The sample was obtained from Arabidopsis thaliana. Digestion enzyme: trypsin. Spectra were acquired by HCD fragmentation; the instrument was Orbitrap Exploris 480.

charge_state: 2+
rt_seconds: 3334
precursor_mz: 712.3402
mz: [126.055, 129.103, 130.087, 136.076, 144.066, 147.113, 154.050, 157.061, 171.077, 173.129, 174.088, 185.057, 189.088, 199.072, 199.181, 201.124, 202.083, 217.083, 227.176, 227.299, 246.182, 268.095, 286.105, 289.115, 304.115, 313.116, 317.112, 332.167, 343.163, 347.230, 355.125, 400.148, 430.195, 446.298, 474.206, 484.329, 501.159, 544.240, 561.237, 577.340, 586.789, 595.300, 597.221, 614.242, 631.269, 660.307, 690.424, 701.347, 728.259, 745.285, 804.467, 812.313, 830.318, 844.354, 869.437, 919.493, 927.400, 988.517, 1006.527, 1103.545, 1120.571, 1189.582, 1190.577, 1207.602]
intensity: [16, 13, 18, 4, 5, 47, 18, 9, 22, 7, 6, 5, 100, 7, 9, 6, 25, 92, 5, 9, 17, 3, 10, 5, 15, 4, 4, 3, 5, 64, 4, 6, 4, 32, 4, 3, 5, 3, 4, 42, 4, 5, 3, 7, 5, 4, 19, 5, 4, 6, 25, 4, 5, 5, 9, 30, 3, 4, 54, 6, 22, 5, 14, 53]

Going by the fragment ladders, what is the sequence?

Precursor record: m/z 712.3402 | charge 2+ | neutral mass 1422.666 Da.

y ladder as read from the C-terminus, with water plus a proton (19.018) as the base:
y1 147.113: +128.095 = K
y2 246.182: +99.069 = V
y3 347.230: +101.048 = T
y4 446.298: +99.068 = V
y5 577.340: +131.042 = M
y6 690.424: +113.084 = L/I
y7 804.467: +114.043 = N
y8 919.493: +115.026 = D
y9 1006.527: +87.034 = S
y10 1120.571: +114.044 = N
y11 1207.602: +87.031 = S
Gap from the last y ion to MH+: 216.07 = a gap that could be D + T, or E + S

b ions read from the N-terminal end; the starting point is a proton (1.007):
b2 217.083: +216.076 = a gap that could be D + T, or E + S
b3 304.115: +87.032 = S

Together the steps give <gap 216.076>SNSDNLMVTVK, with each open stretch written as its mass. Read L as L or I.

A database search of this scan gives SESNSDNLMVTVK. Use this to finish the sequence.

216.076: SE, 216.075 by calculation
Total: 1422.666 Da calculated, 1422.666 Da from the precursor.

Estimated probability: 99%
Peaks accounted for:
129.10	y1-H2O
130.09	y1-NH3
147.11	y1
173.13	int(VT-CO)
174.09	int(SN-CO)
189.09	a2
199.07	b2-H2O
201.12	int(VT)
202.08	int(SN)
217.08	b2
246.18	y2
286.11	b3-H2O
289.12	int(SNS)
304.12	b3
317.11	int(NSD)
332.17	int(MVT)
343.16	int(DNL)
347.23	y3
400.15	b4-H2O
430.20	int(SDNL)
446.30	y4
474.21	int(DNLM)
577.34	y5
595.30	y11-H2O++
660.31	y12-NH3++
690.42	y6
804.47	y7
830.32	b8-NH3
919.49	y8
988.52	y9-H2O
1006.53	y9
1103.55	y10-NH3
1120.57	y10
1189.58	y11-H2O
1190.58	y11-NH3
1207.60	y11